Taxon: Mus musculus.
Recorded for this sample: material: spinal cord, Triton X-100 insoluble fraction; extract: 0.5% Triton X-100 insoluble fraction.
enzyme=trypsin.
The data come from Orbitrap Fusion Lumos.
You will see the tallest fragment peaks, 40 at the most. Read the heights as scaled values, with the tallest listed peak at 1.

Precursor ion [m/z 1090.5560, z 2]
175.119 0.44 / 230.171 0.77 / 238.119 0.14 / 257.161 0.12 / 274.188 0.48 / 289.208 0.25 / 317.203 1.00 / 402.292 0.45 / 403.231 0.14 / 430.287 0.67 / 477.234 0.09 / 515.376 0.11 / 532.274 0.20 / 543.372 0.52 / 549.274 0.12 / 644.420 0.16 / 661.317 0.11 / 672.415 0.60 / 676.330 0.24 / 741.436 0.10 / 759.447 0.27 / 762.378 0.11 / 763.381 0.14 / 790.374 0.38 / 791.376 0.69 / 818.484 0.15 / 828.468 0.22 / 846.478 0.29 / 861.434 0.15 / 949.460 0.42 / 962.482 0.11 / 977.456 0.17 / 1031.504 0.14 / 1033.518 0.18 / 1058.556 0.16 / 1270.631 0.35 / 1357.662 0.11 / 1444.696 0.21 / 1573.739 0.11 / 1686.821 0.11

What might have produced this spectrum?
(tmt)-SILESSPGM(ox)ATLSEEEVR, confident

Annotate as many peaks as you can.
mz,ion
175.119,y1
230.171,cleaved tag
257.161,y2-NH3
274.188,y2
289.208,a1
317.203,b1
402.292,a2
403.231,y3
430.287,b2
515.376,a3
532.274,y4
543.372,b3
644.420,a4
661.317,y5
672.415,b4
741.436,b5-H2O
759.447,b5
818.484,a6
828.468,b6-H2O
846.478,b6
861.434,y7
962.482,y8
1033.518,y9
1058.556,precursor-CH4SO++
1270.631,y12-CH4SO
1357.662,y13-CH4SO
1444.696,y14-CH4SO
1573.739,y15-CH4SO
1686.821,y16-CH4SO

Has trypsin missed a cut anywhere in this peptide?
No.

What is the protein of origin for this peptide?
Calcitonin (Calca, P70160), residues 30 to 47.